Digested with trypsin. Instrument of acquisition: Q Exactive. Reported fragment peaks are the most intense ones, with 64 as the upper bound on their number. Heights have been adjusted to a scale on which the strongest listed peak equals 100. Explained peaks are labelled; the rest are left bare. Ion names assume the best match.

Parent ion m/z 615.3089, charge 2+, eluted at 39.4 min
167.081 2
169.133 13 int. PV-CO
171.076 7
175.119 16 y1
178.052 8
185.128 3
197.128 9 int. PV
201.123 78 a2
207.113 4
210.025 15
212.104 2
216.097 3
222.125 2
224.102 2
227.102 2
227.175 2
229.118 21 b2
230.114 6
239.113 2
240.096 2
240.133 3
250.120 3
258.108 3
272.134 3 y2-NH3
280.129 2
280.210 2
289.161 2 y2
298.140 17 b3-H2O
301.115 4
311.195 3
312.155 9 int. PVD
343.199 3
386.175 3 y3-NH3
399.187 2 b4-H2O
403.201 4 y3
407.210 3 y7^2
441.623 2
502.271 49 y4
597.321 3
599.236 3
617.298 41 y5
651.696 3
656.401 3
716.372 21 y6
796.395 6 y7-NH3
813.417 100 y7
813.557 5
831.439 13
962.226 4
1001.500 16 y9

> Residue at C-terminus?
R (arginine).

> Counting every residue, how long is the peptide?
The peptide has 11 residues.

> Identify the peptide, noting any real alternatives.
DISTPVDVNNR - confident, 99%

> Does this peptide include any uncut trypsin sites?
None were missed.

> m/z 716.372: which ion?
You are looking at y6 at m/z 716.372, which corresponds to the last 6 residues (VDVNNR), charge 1+.

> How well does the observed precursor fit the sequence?
The theoretical value, m/z 615.3097, yields a relative error of -1.2 ppm.

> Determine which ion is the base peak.
The identity of the m/z 813.417 peak is y7: the last 7 residues (PVDVNNR), charge 1+.